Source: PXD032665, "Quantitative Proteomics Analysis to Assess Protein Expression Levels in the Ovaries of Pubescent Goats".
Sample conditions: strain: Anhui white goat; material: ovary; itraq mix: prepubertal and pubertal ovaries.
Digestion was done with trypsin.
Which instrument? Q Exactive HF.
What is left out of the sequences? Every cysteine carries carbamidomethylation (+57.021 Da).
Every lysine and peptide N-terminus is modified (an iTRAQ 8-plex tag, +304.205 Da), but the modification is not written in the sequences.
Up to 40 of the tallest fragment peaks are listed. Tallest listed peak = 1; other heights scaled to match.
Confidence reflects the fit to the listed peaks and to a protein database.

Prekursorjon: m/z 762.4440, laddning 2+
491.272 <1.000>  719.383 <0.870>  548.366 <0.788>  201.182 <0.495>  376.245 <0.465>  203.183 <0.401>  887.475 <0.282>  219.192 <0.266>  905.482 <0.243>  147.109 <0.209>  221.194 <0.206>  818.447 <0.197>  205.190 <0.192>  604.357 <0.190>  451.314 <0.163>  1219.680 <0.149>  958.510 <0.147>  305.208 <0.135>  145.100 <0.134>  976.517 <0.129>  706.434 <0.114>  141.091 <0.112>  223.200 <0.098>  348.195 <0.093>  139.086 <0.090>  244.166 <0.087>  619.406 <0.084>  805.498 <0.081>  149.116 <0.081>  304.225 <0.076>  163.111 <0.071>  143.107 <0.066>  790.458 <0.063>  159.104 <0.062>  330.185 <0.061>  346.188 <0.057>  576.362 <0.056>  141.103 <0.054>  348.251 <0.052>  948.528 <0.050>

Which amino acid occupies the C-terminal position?
Lysine, written K.

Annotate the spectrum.
491.272,b2
719.383,b4
548.366,y2
376.245,b1
887.475,b6-H2O
905.482,b6
818.447,b5
604.357,b3
451.314,y1
958.510,b7-H2O
305.208,whole tag
976.517,b7
706.434,y4
619.406,y3
805.498,y5
790.458,a5
576.362,a3
348.251,a1
948.528,a7

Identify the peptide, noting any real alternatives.
ADIDVSAPK 99%

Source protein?
AHNAK nucleoprotein (AHNAK, A0A452EQJ4), residues 2709 to 2717; the same sequence is also encoded elsewhere (other genes: 1).

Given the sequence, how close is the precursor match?
The m/z calculates to 762.4481, so the error is -5.4 ppm.

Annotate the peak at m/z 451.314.
m/z 451.314, ion y1, the last residue (K), charge 1+.

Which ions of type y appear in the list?
y1, y2, y3, y4 and y5.